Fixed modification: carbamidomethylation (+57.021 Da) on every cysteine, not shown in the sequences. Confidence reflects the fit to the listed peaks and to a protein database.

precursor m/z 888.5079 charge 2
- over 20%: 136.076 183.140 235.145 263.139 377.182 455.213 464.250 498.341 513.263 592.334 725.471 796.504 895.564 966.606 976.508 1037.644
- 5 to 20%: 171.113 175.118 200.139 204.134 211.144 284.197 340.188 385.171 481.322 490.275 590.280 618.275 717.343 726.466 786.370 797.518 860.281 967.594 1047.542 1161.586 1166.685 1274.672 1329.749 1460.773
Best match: VALYYEAAVAGGIPILR
Est. probability: 99%
Modifications: none | Formula: C84H134N20O22 | Calculated monoisotopic mass: 1774.9982 Da | Organism: Streptococcus pneumoniae | Observed mass: 1775.001 Da
What each peak is:
136.08 → imm Y
171.11 → b2
175.12 → y1
284.20 → b3
498.34 → y4
725.47 → y7
796.50 → y8
895.56 → y9
966.61 → y10
1037.64 → y11
1166.69 → y12
1329.75 → y13
Likely interfering peptide: YVNLPLEDYVSVINAPTADKPYGK (3+, m/z 889.46): y2 204.13, b2 263.14, b3 377.18, y4 464.25, y9 976.51, y10 1047.54, y11 1161.59, y12 1274.67, y14 1460.77

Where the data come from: Organism: Streptococcus pneumoniae TIGR4. Recorded for this sample: strain: TIGR4; material: purified 70S ribosome; extract: in-gel trypsin digest, three gel slices. Digest: trypsin. MS used: Q Exactive HF.